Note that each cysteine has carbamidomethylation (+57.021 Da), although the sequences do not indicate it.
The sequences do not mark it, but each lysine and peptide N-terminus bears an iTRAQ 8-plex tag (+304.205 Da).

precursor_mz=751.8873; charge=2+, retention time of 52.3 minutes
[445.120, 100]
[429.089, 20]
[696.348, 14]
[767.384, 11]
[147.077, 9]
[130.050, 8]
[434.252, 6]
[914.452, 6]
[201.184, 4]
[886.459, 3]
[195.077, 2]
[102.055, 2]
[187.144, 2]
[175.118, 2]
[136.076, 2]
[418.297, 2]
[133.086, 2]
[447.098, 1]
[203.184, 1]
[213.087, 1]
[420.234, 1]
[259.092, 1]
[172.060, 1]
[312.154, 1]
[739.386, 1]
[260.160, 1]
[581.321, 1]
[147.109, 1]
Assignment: EFDAFVETLQ
Chance of being right: 0.99
Chemical formula: C62[13C]7H103N14[15N]O22 | Calculated monoisotopic mass: 1501.7607 Da | Precursor mass error: -0.5 ppm | Cleavages seen: 7 of 9 | Measured neutral mass: 1501.760 Da | Order taken from the database: V6-T8
Annotation:
m/z 147.077: y1
m/z 260.160: y2
m/z 434.252: b1
m/z 581.321: b2
m/z 696.348: b3
m/z 767.384: b4
m/z 914.452: b5
m/z 130.050: y1-NH3
m/z 739.386: a4
m/z 886.459: a5
m/z 102.055: imm(E)

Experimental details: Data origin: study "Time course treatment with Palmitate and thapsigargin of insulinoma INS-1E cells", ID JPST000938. In terms of species, the sample is from Rattus rattus. Recorded for this sample: material: INS-1E insulinoma cells; strain: INS-1E. Proteins were cut into peptides with trypsin. The instrument in this experiment was LTQ Orbitrap Velos; ions were fragmented by HCD.